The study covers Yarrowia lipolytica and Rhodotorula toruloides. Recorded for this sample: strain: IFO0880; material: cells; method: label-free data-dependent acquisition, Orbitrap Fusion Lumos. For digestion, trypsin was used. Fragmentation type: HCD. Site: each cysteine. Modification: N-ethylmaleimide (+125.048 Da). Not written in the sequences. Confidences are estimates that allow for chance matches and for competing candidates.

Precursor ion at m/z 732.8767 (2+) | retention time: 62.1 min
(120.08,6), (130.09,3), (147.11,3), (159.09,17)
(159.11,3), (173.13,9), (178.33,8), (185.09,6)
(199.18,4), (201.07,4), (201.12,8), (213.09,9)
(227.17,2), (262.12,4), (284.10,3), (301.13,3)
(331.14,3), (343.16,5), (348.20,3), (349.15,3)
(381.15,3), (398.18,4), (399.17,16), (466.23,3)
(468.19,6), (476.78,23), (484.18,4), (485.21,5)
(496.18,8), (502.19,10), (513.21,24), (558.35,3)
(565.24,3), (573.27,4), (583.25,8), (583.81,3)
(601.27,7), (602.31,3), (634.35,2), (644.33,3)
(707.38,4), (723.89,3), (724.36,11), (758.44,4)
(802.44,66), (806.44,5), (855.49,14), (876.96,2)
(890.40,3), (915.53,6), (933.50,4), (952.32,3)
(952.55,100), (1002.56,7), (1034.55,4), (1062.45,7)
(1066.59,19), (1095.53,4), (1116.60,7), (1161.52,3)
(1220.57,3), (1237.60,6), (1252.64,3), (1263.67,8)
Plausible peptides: {"DPWNPPAEAVAAVK": 0.99}
Molecular formula: C67H101N17O20 | Theoretical neutral mass: 1463.7409 Da | Precursor mass error: -1.4 ppm | Cleavages seen: 7 of 13 | Order not fixed by the main ion series: D1-P2, A7-E8, A9-V13
Identified fragments: 130.09 -> y1-NH3; 147.11 -> y1; 159.09 -> immonium W; 185.09 -> a2; 213.09 -> b2; 301.13 -> int WN; 381.15 -> b3-H2O; 398.18 -> int PWN; 399.17 -> b3; 466.23 -> int PPAEA; 476.78 -> y10++; 485.21 -> a4; 496.18 -> b4-NH3; 513.21 -> b4; 558.35 -> y6; 724.36 -> parent-NH3++; 758.44 -> y8; 855.49 -> y9; 952.55 -> y10; 1066.59 -> y11